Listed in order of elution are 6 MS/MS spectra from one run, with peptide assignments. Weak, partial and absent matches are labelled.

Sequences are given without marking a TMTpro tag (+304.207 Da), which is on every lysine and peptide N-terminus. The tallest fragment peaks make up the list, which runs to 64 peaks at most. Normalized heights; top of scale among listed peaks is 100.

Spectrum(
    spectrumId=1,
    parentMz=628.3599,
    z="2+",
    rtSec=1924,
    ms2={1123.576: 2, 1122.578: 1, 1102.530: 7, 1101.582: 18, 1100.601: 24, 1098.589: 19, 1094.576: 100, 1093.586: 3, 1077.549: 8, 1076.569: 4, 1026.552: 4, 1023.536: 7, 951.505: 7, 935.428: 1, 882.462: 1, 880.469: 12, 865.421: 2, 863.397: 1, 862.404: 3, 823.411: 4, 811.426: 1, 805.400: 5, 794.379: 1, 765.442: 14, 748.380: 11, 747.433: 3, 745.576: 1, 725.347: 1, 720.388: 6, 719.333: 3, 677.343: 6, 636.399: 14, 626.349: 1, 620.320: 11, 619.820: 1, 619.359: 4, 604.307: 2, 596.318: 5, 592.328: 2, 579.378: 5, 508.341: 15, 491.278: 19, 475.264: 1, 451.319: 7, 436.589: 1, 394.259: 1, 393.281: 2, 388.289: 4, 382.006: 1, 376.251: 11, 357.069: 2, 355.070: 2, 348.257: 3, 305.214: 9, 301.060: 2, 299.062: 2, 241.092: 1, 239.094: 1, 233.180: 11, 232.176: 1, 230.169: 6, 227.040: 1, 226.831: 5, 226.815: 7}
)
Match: ADEGAGK 99%
Error: -1.0 ppm; Explained intensity: 35%; Cleavages seen: 6 of 6; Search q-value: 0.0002; Neutral mass: 1254.705 Da
Ion assignments:
* 305.214 = intact tag
* 348.257 = a1
* 376.251 = b1
* 451.319 = y1
* 491.278 = b2
* 508.341 = y2
* 579.378 = y3
* 592.328 = a3
* 619.359 = prec-H2O^2+
* 620.320 = b3
* 636.399 = y4
* 677.343 = b4
* 720.388 = a5
* 747.433 = y5-H2O
* 748.380 = b5
* 765.442 = y5
* 805.400 = b6
* 880.469 = y6
Probably co-isolated: SAYANAAER, 2+, precursor 628.83. Ions: b3 626.349, y7 794.379, b5 811.426, y8 865.421, b6 882.462

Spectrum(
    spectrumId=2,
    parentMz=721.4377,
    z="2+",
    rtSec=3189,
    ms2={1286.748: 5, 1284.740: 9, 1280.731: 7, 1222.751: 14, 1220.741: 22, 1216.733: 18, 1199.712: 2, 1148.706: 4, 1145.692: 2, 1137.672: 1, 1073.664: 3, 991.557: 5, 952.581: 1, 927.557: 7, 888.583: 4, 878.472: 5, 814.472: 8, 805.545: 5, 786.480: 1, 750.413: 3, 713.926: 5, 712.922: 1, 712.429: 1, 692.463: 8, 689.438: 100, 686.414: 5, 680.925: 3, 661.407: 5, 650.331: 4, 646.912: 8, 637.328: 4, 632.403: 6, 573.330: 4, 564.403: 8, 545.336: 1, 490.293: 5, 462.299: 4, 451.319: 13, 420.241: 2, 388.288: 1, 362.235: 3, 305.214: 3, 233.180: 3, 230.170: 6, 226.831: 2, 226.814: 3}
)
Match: GQM(ox)IQLK 99%
Error: -0.8 ppm; Explained intensity: 59%; Cleavages seen: 6 of 6; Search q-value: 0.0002; Neutral mass: 1440.861 Da
Ion assignments:
* 305.214 = intact tag
* 362.235 = b1
* 451.319 = y1
* 462.299 = a2
* 490.293 = b2
* 564.403 = y2
* 573.330 = b3-CH4SO
* 637.328 = b3
* 686.414 = b4-CH4SO
* 689.438 = prec-CH4SO^2+
* 692.463 = y3
* 712.429 = prec-H2O^2+
* 712.922 = prec-NH3^2+
* 750.413 = b4
* 805.545 = y4
* 814.472 = b5-CH4SO
* 878.472 = b5
* 888.583 = y5-CH4SO
* 927.557 = b6-CH4SO
* 952.581 = y5
* 991.557 = b6

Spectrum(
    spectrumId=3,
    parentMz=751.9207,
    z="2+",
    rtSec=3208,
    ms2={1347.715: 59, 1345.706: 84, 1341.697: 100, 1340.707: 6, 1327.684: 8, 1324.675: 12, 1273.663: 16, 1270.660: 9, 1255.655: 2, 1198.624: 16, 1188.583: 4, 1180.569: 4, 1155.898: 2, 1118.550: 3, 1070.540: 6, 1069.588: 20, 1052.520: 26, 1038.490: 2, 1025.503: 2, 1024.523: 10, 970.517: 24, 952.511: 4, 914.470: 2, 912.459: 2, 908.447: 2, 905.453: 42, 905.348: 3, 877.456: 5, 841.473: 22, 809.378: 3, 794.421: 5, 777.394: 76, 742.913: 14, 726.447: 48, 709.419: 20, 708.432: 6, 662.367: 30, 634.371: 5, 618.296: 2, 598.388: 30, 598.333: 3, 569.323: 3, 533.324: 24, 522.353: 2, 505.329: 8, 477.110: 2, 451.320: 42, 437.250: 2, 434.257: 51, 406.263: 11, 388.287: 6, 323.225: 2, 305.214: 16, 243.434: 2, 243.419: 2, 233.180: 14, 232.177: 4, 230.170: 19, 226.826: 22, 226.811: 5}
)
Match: EVEDQFK 99%
Error: -0.3 ppm; Explained intensity: 55%; Cleavages seen: 6 of 6; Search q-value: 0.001; Neutral mass: 1501.827 Da
Ion assignments:
* 305.214 = intact tag
* 406.263 = a1
* 434.257 = b1
* 451.320 = y1
* 505.329 = a2
* 533.324 = b2
* 598.388 = y2
* 634.371 = a3
* 662.367 = b3
* 708.432 = y3-H2O
* 709.419 = y3-NH3
* 726.447 = y3
* 742.913 = prec-H2O^2+
* 777.394 = b4
* 841.473 = y4
* 877.456 = a5
* 905.453 = b5
* 952.511 = y5-H2O
* 970.517 = y5
* 1024.523 = a6
* 1052.520 = b6
* 1069.588 = y6

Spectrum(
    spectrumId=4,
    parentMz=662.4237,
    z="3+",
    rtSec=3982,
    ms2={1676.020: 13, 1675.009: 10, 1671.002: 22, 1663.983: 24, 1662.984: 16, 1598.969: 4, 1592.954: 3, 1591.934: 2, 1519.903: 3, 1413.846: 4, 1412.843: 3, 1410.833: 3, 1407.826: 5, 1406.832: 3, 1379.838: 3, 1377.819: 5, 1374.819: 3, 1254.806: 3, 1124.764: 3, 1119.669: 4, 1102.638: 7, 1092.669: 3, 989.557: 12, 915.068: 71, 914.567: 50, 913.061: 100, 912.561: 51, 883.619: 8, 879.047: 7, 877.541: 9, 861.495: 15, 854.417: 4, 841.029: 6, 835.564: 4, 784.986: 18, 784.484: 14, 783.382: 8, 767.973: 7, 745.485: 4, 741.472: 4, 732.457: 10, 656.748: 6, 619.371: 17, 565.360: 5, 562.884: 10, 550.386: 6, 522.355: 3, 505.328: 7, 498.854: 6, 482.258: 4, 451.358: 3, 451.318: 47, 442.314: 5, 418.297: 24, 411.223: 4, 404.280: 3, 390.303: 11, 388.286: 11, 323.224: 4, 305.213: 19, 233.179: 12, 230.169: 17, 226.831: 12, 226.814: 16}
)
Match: ISNLEQLKK 99%
Error: -0.5 ppm; Explained intensity: 31%; Cleavages seen: 8 of 8; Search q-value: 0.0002; Neutral mass: 1984.249 Da
Ion assignments:
* 305.213 = intact tag
* 390.303 = a1
* 418.297 = b1
* 442.314 = y2^2+
* 451.318 = y1
* 498.854 = y3^2+
* 505.328 = b2
* 562.884 = y4^2+
* 619.371 = b3
* 656.748 = prec-NH3^3+
* 732.457 = b4
* 767.973 = b8^2+
* 784.484 = y8^2+
* 784.986 = y8^2+ iso1
* 861.495 = b5
* 883.619 = y2
* 989.557 = b6
* 1102.638 = b7
* 1124.764 = y4

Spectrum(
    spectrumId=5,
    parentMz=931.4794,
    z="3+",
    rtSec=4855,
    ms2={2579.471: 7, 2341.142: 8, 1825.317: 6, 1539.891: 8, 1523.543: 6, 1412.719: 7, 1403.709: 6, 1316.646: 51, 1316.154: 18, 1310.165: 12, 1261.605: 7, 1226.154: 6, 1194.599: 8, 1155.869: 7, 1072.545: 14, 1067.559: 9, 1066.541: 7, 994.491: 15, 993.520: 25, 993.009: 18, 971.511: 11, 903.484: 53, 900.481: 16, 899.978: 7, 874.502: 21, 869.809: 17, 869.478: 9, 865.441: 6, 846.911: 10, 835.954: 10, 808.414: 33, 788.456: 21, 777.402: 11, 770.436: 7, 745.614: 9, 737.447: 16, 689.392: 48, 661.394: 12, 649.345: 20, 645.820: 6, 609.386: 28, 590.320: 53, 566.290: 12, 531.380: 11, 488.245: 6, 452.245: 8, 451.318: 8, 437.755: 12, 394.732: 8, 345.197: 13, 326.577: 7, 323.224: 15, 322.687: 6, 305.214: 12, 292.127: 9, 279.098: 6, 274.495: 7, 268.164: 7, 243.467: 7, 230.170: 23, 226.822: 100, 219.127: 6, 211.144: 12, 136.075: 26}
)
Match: TAGDGASEEMLKADIEYLDR 90%
Error: -1.1 ppm; Explained intensity: 21%; Cleavages seen: 8 of 19; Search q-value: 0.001; Neutral mass: 2791.416 Da
Ion assignments:
* 136.075 = imm. Y
* 305.214 = intact tag
* 566.290 = y4
* 649.345 = b4
* 770.436 = y10^2+
* 777.402 = b6
* 808.414 = y6
* 835.954 = y11^2+
* 899.978 = b12^2+
* 900.481 = y12^2+
* 993.009 = b14^2+
* 994.491 = y8
* 1072.545 = y16^2+
* 1539.891 = y10

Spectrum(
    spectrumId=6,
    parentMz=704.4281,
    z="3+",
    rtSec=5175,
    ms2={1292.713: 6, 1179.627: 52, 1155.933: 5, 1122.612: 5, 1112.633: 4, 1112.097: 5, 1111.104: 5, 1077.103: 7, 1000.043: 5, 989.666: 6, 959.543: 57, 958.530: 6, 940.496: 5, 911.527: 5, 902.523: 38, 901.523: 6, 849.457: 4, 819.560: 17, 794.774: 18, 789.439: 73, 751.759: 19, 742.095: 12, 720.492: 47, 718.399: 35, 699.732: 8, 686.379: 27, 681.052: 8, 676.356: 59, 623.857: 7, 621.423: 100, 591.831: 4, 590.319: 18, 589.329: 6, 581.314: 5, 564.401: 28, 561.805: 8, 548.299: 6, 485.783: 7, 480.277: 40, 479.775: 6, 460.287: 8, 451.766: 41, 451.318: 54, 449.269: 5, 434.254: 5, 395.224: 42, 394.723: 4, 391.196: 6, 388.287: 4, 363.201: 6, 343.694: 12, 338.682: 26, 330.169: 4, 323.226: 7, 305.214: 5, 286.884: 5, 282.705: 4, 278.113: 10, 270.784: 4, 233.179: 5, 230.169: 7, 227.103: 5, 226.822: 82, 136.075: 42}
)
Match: ENQLIGYGIVVGLK 65%; ENQLLGYGIVVGLK 35%
Neutral mass: 2110.262 Da
Ion assignments, taking the likeliest candidate:
* 136.075 = imm. Y
* 278.113 = int GYG
* 282.705 = y2^2+
* 305.214 = intact tag
* 391.196 = int IGYG
* 434.254 = b1
* 451.318 = y1
* 548.299 = b2
* 564.401 = y2
* 621.423 = y3
* 676.356 = b3
* 720.492 = y4
* 789.439 = b4
* 819.560 = y5
* 902.523 = b5
* 959.543 = b6
* 989.666 = y7
* 1122.612 = b7
* 1179.627 = b8
* 1292.713 = b9

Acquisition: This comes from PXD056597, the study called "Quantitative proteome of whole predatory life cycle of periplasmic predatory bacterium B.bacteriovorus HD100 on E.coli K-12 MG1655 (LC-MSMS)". Sample: Bdellovibrio bacteriovorus HD100. Recorded for this sample: strain: HD100 and K-12 MG1655; material: cell pellet; genotype: wild type; medium: Ca/HEPES buffer. Proteins were subjected to digestion with trypsin. Measured on Orbitrap Fusion Lumos.